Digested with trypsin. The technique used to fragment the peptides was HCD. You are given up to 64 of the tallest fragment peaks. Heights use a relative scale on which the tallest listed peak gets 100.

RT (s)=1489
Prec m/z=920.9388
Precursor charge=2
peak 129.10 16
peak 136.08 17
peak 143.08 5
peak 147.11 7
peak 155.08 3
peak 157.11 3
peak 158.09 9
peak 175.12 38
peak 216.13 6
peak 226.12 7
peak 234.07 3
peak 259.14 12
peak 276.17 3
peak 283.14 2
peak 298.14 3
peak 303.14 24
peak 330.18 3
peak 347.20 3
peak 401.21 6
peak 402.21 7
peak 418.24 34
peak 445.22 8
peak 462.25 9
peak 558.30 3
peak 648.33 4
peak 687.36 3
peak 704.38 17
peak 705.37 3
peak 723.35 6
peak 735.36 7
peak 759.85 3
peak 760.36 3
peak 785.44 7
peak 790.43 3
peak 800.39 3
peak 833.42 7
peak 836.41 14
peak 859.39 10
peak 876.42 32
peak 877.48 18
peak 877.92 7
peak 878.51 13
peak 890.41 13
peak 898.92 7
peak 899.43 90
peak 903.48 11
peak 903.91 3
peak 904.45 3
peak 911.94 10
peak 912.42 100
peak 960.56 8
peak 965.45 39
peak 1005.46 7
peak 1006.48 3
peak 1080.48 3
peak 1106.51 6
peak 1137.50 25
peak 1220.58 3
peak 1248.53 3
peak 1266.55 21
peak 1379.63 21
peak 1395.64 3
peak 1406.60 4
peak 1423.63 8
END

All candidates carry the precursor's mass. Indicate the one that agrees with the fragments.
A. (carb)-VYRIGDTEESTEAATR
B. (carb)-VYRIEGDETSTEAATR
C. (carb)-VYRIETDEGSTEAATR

B, which is (carb)-VYRIEGDETSTEAATR. b and y ions matched in the spectrum: 12 for A, 19 for B and 14 for C.

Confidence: secure
Fragment matches:
175.12,y1
276.17,y2
347.20,y3
418.24,y4
648.33,y6
735.36,y7
836.41,y8
965.45,y9
1080.48,y10
1137.50,y11
1266.55,y12
1379.63,y13
143.08,b1
462.25,b3
704.38,b5
876.42,b7
1005.46,b8
1106.51,b9
1423.63,b12
157.11,y1-H2O
158.09,y1-NH3
259.14,y2-NH3
330.18,y3-NH3
401.21,y4-NH3
1248.53,y12-H2O
759.85,y14-NH3²⁺
445.22,b3-NH3
558.30,b4-NH3
859.39,b7-NH3
1406.60,b12-NH3
1395.64,a12
911.94,parent-H2O²⁺
912.42,parent-NH3²⁺
136.08,imm(Y)
760.36,y14-NH3²⁺ M+1